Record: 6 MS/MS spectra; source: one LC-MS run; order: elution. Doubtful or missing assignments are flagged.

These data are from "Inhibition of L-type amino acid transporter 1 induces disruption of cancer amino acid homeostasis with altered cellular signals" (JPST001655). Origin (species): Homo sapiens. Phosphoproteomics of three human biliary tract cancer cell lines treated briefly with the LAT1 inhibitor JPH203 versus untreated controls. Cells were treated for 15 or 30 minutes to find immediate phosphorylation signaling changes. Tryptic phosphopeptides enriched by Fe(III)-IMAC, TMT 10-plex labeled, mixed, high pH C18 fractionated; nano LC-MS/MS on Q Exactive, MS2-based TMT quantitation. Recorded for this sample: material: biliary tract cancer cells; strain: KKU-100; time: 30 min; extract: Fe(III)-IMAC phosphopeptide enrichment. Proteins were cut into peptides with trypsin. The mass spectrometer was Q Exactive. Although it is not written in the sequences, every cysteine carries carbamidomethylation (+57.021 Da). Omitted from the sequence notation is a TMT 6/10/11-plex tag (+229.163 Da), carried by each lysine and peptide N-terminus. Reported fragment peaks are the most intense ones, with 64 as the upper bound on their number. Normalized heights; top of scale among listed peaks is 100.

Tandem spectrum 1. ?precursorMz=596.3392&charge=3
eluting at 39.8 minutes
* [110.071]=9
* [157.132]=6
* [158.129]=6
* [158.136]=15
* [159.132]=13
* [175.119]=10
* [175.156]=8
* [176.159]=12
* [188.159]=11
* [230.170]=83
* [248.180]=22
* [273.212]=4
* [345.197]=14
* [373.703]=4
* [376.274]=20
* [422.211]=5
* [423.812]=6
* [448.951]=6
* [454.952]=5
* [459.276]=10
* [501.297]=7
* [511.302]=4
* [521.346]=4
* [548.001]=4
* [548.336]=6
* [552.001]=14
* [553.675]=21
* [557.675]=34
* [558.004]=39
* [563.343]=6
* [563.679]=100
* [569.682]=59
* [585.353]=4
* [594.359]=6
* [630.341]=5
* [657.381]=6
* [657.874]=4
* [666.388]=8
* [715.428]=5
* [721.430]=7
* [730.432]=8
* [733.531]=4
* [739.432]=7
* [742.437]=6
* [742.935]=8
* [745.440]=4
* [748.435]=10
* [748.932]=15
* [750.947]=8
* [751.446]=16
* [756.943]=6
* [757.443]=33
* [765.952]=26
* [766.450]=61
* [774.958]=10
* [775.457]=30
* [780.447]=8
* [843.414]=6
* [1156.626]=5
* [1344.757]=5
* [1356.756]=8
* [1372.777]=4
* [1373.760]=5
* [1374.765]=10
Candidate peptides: {"DREGSS[Phospho]LKK": "70%", "DREGS[Phospho]SLKK": "30%"}
Localization is not certain.
Interpreted peaks (best match):
ion	m/z
p-H3PO4³⁺	563.68
whole tag	230.17
y1	376.27
b1	345.20
b2	501.30
y3²⁺	423.81
b6-H3PO4	843.41
b8-H3PO4²⁺	657.38
b6-H3PO4²⁺	422.21
b3	630.34
y2	733.53

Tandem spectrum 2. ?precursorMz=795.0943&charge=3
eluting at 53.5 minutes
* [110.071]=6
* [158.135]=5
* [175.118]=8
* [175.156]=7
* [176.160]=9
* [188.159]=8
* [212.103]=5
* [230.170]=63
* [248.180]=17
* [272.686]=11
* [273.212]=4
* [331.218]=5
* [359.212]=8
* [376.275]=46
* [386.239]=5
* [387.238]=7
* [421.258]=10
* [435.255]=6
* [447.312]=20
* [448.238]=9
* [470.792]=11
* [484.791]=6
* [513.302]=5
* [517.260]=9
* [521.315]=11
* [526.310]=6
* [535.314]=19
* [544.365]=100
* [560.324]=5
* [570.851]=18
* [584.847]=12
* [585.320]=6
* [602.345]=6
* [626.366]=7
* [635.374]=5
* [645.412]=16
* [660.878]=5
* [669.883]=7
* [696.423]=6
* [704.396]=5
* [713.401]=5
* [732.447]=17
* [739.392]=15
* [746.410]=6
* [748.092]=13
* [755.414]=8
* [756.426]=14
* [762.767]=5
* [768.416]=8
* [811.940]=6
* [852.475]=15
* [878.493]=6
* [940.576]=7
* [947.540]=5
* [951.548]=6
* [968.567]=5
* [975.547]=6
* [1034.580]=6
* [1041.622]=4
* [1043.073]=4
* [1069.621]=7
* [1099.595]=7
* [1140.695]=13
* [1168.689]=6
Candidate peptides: {"ESRPGLVTVT[Phospho]SSQSTPAK": "60%", "ESRPGLVTVTS[Phospho]SQSTPAK": "35%"}
Localization is not certain.
Interpreted peaks (best match):
ion	m/z
y3	544.37
whole tag	230.17
y1	376.28
y2	447.31
b8²⁺	535.31
y5	732.45
y4	645.41
b6-NH3	852.48
b5-NH3	739.39
b5	756.43
a9	1140.70
b9²⁺	584.85
y3²⁺	272.69
b1	359.21
b8	1069.62
b11-H3PO4²⁺	669.88
b10-H3PO4²⁺	626.37
a7	940.58
b7-NH3	951.55
b9	1168.69
b3	602.35
b3-NH3	585.32
b8-H2O²⁺	526.31
b6²⁺	435.26
b7²⁺	484.79
a1	331.22
b12-H3PO4²⁺	713.40
b7	968.57
y7	947.54
a8	1041.62

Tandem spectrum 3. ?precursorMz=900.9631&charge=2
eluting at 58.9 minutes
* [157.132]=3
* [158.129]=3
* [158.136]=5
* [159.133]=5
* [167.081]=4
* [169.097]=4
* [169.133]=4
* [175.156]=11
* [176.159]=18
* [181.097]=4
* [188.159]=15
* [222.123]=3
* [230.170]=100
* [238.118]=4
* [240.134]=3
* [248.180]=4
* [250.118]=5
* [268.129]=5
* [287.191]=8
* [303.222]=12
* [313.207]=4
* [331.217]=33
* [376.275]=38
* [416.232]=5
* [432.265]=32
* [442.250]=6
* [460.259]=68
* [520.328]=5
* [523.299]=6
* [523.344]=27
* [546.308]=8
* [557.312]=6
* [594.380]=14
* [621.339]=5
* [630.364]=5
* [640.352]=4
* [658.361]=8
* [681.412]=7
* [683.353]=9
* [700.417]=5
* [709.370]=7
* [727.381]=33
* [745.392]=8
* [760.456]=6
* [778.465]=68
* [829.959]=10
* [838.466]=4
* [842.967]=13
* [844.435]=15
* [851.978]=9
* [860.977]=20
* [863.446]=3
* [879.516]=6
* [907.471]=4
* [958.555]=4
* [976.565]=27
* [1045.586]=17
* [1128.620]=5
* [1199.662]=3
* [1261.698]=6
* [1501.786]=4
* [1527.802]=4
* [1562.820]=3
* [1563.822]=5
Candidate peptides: {"TEPTS[Phospho]PTPSAFK": "98%"}
Interpreted peaks:
ion	m/z
whole tag	230.17
b2	460.26
y5	778.47
y1	376.28
b1	331.22
b5-H3PO4	727.38
a2	432.27
y2	523.34
y7	976.57
y8-H3PO4	1045.59
y3	594.38
a1	303.22
p-H3PO4²⁺	851.98
b4	658.36
y4	681.41
b3	557.31
y5-H2O	760.46
y6	879.52
b2-H2O	442.25
y8-H3PO4²⁺	523.30
a4	630.36
b4-H2O	640.35
y7-H2O	958.56

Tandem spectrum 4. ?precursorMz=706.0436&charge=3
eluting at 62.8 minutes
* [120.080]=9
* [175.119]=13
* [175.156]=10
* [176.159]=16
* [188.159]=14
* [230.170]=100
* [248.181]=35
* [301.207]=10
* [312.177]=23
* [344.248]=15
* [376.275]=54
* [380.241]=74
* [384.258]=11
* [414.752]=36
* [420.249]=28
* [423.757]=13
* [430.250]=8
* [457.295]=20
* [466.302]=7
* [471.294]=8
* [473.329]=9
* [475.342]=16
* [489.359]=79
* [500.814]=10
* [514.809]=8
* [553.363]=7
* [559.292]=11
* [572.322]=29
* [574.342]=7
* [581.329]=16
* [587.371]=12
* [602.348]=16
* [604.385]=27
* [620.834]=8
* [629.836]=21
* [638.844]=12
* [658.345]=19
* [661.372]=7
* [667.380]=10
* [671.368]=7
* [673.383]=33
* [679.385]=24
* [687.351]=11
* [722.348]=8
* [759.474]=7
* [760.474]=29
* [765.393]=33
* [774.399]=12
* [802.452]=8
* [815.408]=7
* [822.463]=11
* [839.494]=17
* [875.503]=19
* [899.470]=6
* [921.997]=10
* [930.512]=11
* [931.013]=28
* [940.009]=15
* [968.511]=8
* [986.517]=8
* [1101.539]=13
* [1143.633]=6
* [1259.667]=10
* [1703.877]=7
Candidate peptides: {"GKDS[Phospho]LSDDGVDLK": "95%"}
Interpreted peaks:
ion	m/z
whole tag	230.17
y2	489.36
b3²⁺	380.24
y1	376.28
b4-H3PO4²⁺	414.75
p-H3PO4³⁺	673.38
b11-H3PO4²⁺	765.39
b7-H3PO4²⁺	572.32
y5	760.47
y3	604.39
b8-H3PO4²⁺	629.84
b9-H3PO4²⁺	658.35
y6	875.50
y10-H3PO4	1259.67
b6-H3PO4²⁺	514.81
b5-H3PO4²⁺	471.29
b3	759.47
b7-H3PO4	1143.63

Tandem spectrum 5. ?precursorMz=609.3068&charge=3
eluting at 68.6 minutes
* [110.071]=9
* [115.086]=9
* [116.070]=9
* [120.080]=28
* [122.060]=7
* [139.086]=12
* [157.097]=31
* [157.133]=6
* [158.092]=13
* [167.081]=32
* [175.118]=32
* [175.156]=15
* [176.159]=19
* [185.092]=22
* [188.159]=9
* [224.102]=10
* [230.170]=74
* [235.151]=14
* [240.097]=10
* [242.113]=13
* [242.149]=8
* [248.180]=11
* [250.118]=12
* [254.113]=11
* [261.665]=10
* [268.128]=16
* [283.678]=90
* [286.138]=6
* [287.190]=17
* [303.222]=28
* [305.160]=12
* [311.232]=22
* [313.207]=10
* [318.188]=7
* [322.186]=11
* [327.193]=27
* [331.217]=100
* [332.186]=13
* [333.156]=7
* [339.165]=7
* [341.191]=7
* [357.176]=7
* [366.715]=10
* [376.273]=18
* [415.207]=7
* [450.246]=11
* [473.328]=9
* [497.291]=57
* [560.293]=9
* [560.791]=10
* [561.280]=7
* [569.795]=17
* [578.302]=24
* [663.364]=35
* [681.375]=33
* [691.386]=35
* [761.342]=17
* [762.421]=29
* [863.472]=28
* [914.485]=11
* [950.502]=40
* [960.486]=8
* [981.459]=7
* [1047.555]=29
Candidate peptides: {"TPS[Phospho]PSPSTALQQFR": "95%"}
Interpreted peaks:
ion	m/z
b1	331.22
whole tag	230.17
b3-H3PO4	497.29
y8	950.50
y5	691.39
b5-H3PO4	681.38
int(PS-H2O)	167.08
y1	175.12
int(PS-CO)	157.10
y6	762.42
y9	1047.56
a1	303.22
y7	863.47
Imm-F	120.08
y4	578.30
int(PS)	185.09
b5-H2O	761.34
int(PST-H2O)	268.13
y1-NH3	158.09
y2-NH3	305.16
y2	322.19
y3	450.25
y4-H2O	560.29
int(LQ)	242.15
int(PSTA)	357.18
y4-NH3	561.28
int(PST)	286.14

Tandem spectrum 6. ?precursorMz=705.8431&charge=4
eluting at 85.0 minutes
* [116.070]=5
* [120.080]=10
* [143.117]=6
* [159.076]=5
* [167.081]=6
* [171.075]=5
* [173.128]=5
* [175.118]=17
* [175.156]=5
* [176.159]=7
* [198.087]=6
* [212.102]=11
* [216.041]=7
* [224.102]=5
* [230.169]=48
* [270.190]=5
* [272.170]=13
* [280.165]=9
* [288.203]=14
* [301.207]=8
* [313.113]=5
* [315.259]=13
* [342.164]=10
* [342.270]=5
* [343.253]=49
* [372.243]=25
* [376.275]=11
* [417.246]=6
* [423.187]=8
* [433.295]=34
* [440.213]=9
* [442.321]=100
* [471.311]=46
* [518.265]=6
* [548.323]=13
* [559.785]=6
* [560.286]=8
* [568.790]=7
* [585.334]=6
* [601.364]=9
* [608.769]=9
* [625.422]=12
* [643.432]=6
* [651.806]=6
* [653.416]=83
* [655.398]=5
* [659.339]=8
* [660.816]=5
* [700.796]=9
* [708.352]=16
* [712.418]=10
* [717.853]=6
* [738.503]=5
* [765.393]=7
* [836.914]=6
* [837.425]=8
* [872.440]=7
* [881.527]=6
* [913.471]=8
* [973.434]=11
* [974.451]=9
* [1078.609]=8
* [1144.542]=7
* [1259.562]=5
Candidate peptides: {"IVPNIDAGS[Phospho]IISDT[Phospho]ERSDDGK": "35%", "IVPNIDAGSIIS[Phospho]DT[Phospho]ERSDDGK": "25%", "IVPNIDAGS[Phospho]IIS[Phospho]DTERSDDGK": "15%", "IVPNIDAGSIIS[Phospho]DTERS[Phospho]DDGK": "10%", "another sequence or form": "15%"}
Localization is not certain.
Interpreted peaks (best match):
ion	m/z
b2	442.32
b4	653.42
b1	343.25
whole tag	230.17
y2	433.30
y3	548.32
a1	315.26
a4	625.42
int(PN)	212.10
y1	376.28
int(PNID)	440.21
y8²⁺	608.77
y10-H2O²⁺	700.80
b9-H3PO4	1078.61
b6	881.53
y7²⁺	518.27
y8-H3PO4²⁺	559.79
y10-H3PO4²⁺	660.82